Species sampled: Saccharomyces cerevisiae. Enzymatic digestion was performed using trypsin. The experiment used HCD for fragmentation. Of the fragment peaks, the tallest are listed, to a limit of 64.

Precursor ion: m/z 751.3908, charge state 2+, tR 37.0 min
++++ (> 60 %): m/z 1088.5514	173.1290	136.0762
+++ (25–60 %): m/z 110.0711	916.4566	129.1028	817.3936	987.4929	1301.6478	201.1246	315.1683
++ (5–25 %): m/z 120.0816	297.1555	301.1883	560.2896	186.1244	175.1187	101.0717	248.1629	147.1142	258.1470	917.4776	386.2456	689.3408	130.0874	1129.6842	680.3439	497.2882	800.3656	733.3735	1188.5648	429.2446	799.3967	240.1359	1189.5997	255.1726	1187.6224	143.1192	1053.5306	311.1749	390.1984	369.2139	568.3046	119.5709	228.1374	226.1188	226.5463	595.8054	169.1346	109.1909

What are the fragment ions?
- 101.07: Q immonium
- 129.10: y1-H2O
- 130.09: y1-NH3
- 147.11: y1
- 173.13: a2
- 201.12: b2
- 228.14: int(VQ)
- 240.14: b3-H2O
- 258.15: b3
- 297.16: b4-H2O
- 301.19: y3
- 315.17: b4
- 429.24: y4
- 560.29: y5
- 568.30: b7-H2O
- 689.34: y6
- 799.40: y7-H2O
- 800.37: y7-NH3
- 817.39: y7
- 916.46: y8
- 987.49: y9
- 1088.55: y10
- 1187.62: y11
- 1301.65: y13

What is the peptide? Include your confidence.
SLGGVTAVQEMQGPK (very strong, 99%)

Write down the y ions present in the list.
y1, y3, y4, y5, y6, y7, y8, y9, y10, y11 and y13.